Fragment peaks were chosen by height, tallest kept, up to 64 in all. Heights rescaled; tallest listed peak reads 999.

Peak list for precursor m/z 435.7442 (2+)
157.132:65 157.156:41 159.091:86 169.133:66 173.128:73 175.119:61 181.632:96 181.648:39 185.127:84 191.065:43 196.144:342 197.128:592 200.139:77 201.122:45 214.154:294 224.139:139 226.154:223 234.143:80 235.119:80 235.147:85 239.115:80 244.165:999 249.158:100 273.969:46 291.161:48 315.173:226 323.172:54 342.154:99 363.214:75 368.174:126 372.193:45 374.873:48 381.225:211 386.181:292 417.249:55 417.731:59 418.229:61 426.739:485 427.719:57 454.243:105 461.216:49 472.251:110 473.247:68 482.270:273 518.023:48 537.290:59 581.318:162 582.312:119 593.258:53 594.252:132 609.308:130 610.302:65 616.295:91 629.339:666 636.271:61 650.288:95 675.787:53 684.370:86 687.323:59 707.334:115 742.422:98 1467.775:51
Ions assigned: {"244.165": "y2+ +PK", "381.225": "y3+ +H", "482.270": "y4+ +T", "629.339": "y5+ +F", "315.173": "y5++", "742.422": "y6+ +I", "226.154": "y2-H2O+", "363.214": "y3-H2O+", "224.139": "b2-H2O+", "372.193": "b3-NH3+", "472.251": "b4-H2O+", "609.308": "b5-H2O+", "610.302": "b5-NH3+", "214.154": "a2+", "426.739": "p-H2O++", "235.119": "int. HP", "239.115": "int. TH", "386.181": "int. FTH"}
Assignment: QIFTHPK [0.99]
Modified residues: none | Molecular formula: C41H63N11O10 | Monoisotopic mass: 869.4759 Da | Share of listed intensity explained: 53% | Bond coverage: 5 of 6 | Source protein: Actin-like protein ARP9 (ARP9, Q05123) | Species: Saccharomyces cerevisiae

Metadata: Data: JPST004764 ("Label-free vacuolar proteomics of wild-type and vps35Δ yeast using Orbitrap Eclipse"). Origin (species): Saccharomyces cerevisiae. Sample conditions: strain: BY4741; material: isolated vacuoles; genotype: vps35 deletion; time: stationary phase. Proteolytic enzyme: trypsin. Run on Orbitrap Eclipse, fragmented with HCD.